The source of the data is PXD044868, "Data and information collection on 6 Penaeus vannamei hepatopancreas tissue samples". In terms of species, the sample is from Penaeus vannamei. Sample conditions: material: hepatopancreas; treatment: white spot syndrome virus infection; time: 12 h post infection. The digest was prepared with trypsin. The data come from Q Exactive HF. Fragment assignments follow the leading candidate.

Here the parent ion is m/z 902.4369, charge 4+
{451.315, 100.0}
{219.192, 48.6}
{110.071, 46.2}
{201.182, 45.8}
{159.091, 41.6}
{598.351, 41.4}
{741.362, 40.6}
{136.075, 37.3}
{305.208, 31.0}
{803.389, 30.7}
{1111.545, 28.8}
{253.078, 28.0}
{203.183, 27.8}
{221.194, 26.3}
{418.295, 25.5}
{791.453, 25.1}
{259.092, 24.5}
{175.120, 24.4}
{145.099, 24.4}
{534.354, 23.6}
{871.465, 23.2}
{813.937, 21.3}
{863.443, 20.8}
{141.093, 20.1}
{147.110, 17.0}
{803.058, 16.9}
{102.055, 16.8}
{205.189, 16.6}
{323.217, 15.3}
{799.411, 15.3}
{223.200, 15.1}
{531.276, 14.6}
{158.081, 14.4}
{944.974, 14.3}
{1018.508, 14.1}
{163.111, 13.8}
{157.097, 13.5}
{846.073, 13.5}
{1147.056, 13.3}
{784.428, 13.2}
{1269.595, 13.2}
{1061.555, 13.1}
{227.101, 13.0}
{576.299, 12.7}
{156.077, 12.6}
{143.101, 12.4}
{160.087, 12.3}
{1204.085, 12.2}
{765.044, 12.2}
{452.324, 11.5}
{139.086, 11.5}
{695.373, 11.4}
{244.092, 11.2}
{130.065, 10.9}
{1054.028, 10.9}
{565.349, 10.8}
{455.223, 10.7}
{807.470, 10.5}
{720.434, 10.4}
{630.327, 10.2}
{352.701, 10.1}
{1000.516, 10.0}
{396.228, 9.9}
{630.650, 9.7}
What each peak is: 451.315 y1 +K[+304.2054], 598.351 y2 +M[+15.9949], 784.428 y3 +W, 871.465 y4 +S, 1000.516 y5 +E, 352.701 b3^2+ +[+304.2054]-RQD, 1061.555 b6 +LED, 531.276 b6^2+, 695.373 b9^2+ +SLQ, 799.411 b11^2+ +AH, 863.443 b12^2+ +Q, 944.974 b13^2+ +Y, 630.327 b13^3+, 1018.508 b14^2+ +F, 1054.028 b15^2+ +A, 1111.545 b16^2+ +D, 741.362 b16^3+, 1147.056 b17^2+ +A, 765.044 b17^3+, 1204.085 b18^2+ +N, 803.058 b18^3+, 846.073 b19^3+ +E, 534.354 y2-CH4SO, 720.434 y3-CH4SO, 807.470 y4-CH4SO, 244.092 int(QD), 102.055 Imm-E, 110.071 Imm-H, 136.075 Imm-Y, 159.091 Imm-W, 803.389 b18^3+ isotope
Best candidate: [+304.2054]-RQDLEDSLQAHQYFADANEAESWM[+15.9949]K[+304.2054] (confident)
Error: -3.4 ppm | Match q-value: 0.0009 | Observed mass: 3605.718 Da